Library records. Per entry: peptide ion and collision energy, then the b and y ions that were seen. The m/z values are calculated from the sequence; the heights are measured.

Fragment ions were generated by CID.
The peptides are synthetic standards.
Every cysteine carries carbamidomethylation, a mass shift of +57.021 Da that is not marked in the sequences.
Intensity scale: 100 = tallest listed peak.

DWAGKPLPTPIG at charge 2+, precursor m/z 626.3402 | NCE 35
189.1234:2% (y_2)
286.1761:33% (y_3)
302.1135:24% (b_2)
328.1635:2% (b_6++)
373.1506:16% (b_3)
384.7056:4% (b_7++)
387.2238:3% (y_4)
411.7578:4% (y_8++)
430.1721:7% (b_4)
433.2320:3% (b_8++)
440.2686:15% (y_9++)
475.7871:7% (y_10++)
483.7558:4% (b_9++)
484.2766:27% (y_5)
532.2822:8% (b_10++)
558.2671:18% (b_5)
568.8268:7% (y_11++)
588.8242:100% (b_11++)
597.3607:6% (y_6)
655.3198:2% (b_6)
694.4134:26% (y_7)
768.4039:37% (b_7)
822.5084:10% (y_8)
865.4567:3% (b_8)
879.5298:34% (y_9)
950.5670:51% (y_10)
966.5043:50% (b_9)
1063.5571:3% (b_10)

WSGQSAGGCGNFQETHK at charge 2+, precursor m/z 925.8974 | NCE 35
274.1186:4% (b_2)
284.1717:1% (y_2)
331.1401:5% (b_3)
385.2194:14% (y_3)
459.1987:8% (b_4)
480.7303:4% (y_8++)
514.2620:19% (y_4)
546.2307:7% (b_5)
560.7457:11% (y_9++)
589.2564:7% (y_10++)
617.2678:19% (b_6)
642.3206:13% (y_5)
653.2856:4% (y_12++)
674.2892:2% (b_7)
696.8017:17% (y_13++)
731.3107:6% (b_8)
760.8310:6% (y_14++)
789.3890:89% (y_6)
832.8577:22% (y_16++)
852.8446:24% (b_16++)
891.3414:19% (b_9)
903.4319:29% (y_7)
960.4534:28% (y_8)
1062.4058:8% (b_11)
1120.4840:14% (y_9)
1177.5055:35% (y_10)
1209.4742:7% (b_12)
1234.5270:100% (y_11)
1305.5641:39% (y_12)
1337.5327:6% (b_13)
1392.5961:47% (y_13)
1466.5753:11% (b_14)
1567.6230:7% (b_15)
1577.6761:6% (y_15)
1704.6819:1% (b_16)

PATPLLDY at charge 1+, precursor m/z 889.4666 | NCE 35
270.1448:2% (b_3)
410.1922:4% (y_3)
480.2816:11% (b_5)
523.2762:1% (y_4)
593.3657:35% (b_6)
620.3290:100% (y_5)
708.3926:66% (b_7)
721.3767:23% (y_6)

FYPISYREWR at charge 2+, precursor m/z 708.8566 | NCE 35
311.1390:4% (b_2)
361.1983:97% (y_2)
408.1918:2% (b_3)
448.7223:2% (y_6++)
490.2408:4% (y_3)
553.7907:45% (y_8++)
635.3224:7% (y_9++)
646.3420:2% (y_4)
809.4053:2% (y_5)
896.4373:4% (y_6)
927.4723:6% (b_7)
1056.5149:100% (b_8)
1106.5741:8% (y_8)
1242.5942:10% (b_9)
1269.6375:1% (y_9)

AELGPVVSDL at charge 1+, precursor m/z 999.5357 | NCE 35
371.1925:2% (b_4)
433.2293:8% (y_4)
468.2453:2% (b_5)
567.3137:35% (b_6)
629.3505:33% (y_6)
666.3821:100% (b_7)
686.3719:56% (y_7)
753.4141:35% (b_8)
799.4560:84% (y_8)
868.4411:66% (b_9)
928.4986:6% (y_9)

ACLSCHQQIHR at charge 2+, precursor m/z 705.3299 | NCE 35
232.0750:12% (b_2)
312.1779:34% (y_2)
341.1932:2% (y_5++)
345.1591:7% (b_3)
365.1440:2% (b_6++)
409.7226:8% (y_6++)
425.2619:43% (y_3)
432.1911:3% (b_4)
489.7379:30% (y_7++)
533.2540:80% (y_8++)
553.3205:81% (y_4)
589.7960:61% (y_9++)
592.2218:9% (b_5)
669.8113:31% (y_10++)
681.3791:100% (y_5)
729.2807:41% (b_6)
818.4380:76% (y_6)
857.3393:39% (b_7)
978.4686:41% (y_7)
985.3978:40% (b_8)
1065.5007:50% (y_8)
1098.4819:76% (b_9)
1178.5847:20% (y_9)
1235.5408:46% (b_10)

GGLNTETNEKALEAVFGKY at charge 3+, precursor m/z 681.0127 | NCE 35
228.1343:3% (b_3)
310.1761:3% (y_2)
342.1772:3% (b_4)
367.1976:13% (y_3)
443.2249:3% (b_5)
463.7527:1% (y_8++)
514.2660:36% (y_4)
558.2700:4% (b_11++)
563.3188:3% (y_10++)
572.2675:3% (b_6)
613.3344:17% (y_5)
614.8120:18% (b_12++)
627.8401:2% (y_11++)
684.3715:3% (y_6)
714.8519:14% (b_14++)
735.3854:20% (y_13++)
764.3861:38% (b_15++)
787.3581:1% (b_8)
799.9067:26% (y_14++)
813.4141:21% (y_7)
837.9203:31% (b_16++)
850.4305:38% (y_15++)
866.4310:15% (b_17++)
907.4520:58% (y_16++)
916.4007:2% (b_9)
926.4982:5% (y_8)
930.4785:100% (b_18++)
963.9940:2% (y_17++)
997.5353:4% (y_9)
1115.5327:3% (b_11)
1228.6168:2% (b_12)
1527.7649:2% (b_15)

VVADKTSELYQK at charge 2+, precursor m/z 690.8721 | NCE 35
199.1441:1% (b_2)
275.1714:4% (y_2)
351.1951:4% (b_7++)
385.2082:10% (b_4)
415.7163:4% (b_8++)
434.7242:4% (y_7++)
438.2347:16% (y_3)
472.2584:3% (b_9++)
498.7717:21% (y_8++)
513.3031:6% (b_5)
551.3188:23% (y_4)
553.7900:9% (b_10++)
556.2852:17% (y_9++)
591.8037:100% (y_10++)
614.3508:24% (b_6)
617.8193:20% (b_11++)
641.3379:30% (y_11++)
680.3614:34% (y_5)
701.3828:6% (b_7)
767.3934:21% (y_6)
830.4254:14% (b_8)
868.4411:44% (y_7)
943.5095:11% (b_9)
996.5360:24% (y_8)
1106.5729:11% (b_10)
1111.5630:14% (y_9)
1182.6001:26% (y_10)
1234.6313:21% (b_11)

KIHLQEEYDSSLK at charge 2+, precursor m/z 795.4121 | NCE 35
347.2289:2% (y_3)
379.2452:9% (b_3)
434.2609:16% (y_4)
492.3293:9% (b_4)
549.2878:7% (y_5)
606.2932:7% (y_10++)
620.3879:12% (b_5)
665.8173:12% (b_11++)
674.8226:56% (y_11++)
712.3512:19% (y_6)
722.3594:14% (b_12++)
731.3646:100% (y_12++)
749.4304:28% (b_6)
841.3938:9% (y_7)
878.4730:7% (b_7)
970.4364:7% (y_8)
1098.4950:21% (y_9)
1156.5634:19% (b_9)
1211.5790:28% (y_10)
1330.6273:7% (b_11)
1348.6379:5% (y_11)
1443.7114:5% (b_12)
1461.7220:7% (y_12)

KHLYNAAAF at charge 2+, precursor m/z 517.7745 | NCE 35
166.0863:19% (y_1)
237.1234:22% (y_2)
266.1612:5% (b_2)
308.1605:2% (y_3)
364.1979:3% (b_6++)
379.2452:19% (b_3)
399.7165:29% (b_7++)
435.2350:100% (b_8++)
493.2405:4% (y_5)
542.3085:8% (b_4)
656.3515:19% (b_5)
727.3886:10% (b_6)
769.3879:6% (y_7)
798.4257:54% (b_7)
869.4628:56% (b_8)
906.4468:1% (y_8)